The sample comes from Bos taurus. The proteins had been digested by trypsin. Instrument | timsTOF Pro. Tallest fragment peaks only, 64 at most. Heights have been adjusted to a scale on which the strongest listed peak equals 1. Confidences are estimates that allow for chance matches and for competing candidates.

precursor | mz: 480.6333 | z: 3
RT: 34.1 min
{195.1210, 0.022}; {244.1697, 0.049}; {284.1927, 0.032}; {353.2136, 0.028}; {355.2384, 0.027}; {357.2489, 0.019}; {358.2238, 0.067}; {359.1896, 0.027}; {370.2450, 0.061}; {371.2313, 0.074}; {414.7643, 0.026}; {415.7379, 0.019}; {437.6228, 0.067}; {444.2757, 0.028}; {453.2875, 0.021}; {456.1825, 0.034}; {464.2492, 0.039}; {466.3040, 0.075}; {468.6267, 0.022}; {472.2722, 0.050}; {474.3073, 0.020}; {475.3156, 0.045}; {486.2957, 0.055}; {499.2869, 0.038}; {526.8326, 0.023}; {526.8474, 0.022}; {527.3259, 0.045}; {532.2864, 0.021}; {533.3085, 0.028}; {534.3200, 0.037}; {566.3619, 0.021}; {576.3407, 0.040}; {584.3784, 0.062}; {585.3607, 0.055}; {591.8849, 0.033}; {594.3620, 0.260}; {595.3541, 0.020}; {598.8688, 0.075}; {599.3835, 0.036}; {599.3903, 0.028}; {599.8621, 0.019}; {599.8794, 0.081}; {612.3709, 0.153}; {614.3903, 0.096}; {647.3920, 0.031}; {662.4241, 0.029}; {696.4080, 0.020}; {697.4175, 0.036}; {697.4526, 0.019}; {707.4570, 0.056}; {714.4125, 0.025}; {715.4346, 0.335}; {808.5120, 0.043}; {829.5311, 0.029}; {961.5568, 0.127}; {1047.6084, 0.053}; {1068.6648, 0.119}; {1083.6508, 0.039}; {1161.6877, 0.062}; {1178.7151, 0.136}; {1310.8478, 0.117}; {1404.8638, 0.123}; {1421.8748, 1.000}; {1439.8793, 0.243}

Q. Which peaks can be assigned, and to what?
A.
y2 +PK: 244.1697
y3 +L: 357.2489
y4 +E: 486.2957
y5 +K: 614.3903
y6 +T: 715.4346
y6++: 358.2238
y7++ +I: 414.7643
y10++ +KQL: 599.3835
y11 +L: 1310.8478
y11+++: 437.6228
b3 +ELK: 371.2313
b4 +Q: 499.2869
b5 +L: 612.3709
b9: 1083.6508
b10++ +L: 598.8688
b11++ +P: 647.3920
y6-H2O: 697.4175
b3-H2O: 353.2136
b5-H2O: 594.3620
b5-NH3: 595.3541
b6-H2O: 707.4570
b10-H2O: 1178.7151
a5: 584.3784
int(QLI): 355.2384
int(LKQ): 370.2450

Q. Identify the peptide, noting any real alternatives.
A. {"ELKQLITKELPK": "99%"}